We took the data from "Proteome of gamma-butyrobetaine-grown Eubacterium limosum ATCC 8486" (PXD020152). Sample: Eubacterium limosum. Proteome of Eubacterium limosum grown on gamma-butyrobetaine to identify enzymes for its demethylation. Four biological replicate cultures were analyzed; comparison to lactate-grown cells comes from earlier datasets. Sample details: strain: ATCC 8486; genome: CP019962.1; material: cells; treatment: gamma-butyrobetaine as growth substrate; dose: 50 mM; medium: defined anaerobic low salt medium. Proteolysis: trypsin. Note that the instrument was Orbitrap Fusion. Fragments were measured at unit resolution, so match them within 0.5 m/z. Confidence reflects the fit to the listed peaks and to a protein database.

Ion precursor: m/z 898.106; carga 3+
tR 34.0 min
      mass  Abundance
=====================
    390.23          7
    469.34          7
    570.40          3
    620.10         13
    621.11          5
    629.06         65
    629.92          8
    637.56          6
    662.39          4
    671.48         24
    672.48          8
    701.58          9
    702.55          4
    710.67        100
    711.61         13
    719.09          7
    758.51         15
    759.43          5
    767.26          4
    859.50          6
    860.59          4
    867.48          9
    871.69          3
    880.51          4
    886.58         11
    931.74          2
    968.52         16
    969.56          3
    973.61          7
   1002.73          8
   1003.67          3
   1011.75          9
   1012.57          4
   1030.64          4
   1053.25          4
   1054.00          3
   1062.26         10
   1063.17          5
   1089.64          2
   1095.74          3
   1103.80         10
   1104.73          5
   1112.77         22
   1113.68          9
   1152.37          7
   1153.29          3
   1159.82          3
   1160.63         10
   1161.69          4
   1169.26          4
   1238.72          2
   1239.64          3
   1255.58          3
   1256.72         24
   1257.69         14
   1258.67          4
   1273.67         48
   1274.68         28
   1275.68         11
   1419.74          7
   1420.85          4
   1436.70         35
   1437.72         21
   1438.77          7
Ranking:
1. GINAITTC(+57.02)EEAIYPWNTSPAITNR | almost certain
Modifications: carbamidomethylation on C8
Calculated mass: 2691.2963 Da
Matched intensity: 75%
Bonds covered: 13 of 23
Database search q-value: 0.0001
Order not fixed by the main ion series: G1-A4, T7-C8, P14-W15, S18-A20, T22-R24
Matched peaks: 710.67 y12++, 629.06 y11++, 1273.67 b12, 1436.70 b13, 1274.68 b12 iso1, 1256.72 y11, 671.48 y6 or b7, 1112.77 y19++, 1437.72 b13 iso1, 758.51 y7, 1257.69 y11 iso1, 1103.80 y19-H2O++, 1160.63 b11, 1062.26 y18++, 701.58 y12-H2O++, 1011.75 y17++ or b18++, 1002.73 b18-H2O++ or y17-H2O++, 719.09 b13++, 1152.37 b21++, 1419.74 y12, 390.23 y3, 973.61 y9, 469.34 b5, 637.56 b12++, 859.50 y8, 759.43 y7 iso1, 1161.69 b11 iso1, 1169.26 y20++, 1420.85 y12 iso1, 570.40 b6, 1095.74 b20++, 1238.72 y11-H2O, 1089.64 b10, 931.74 y16++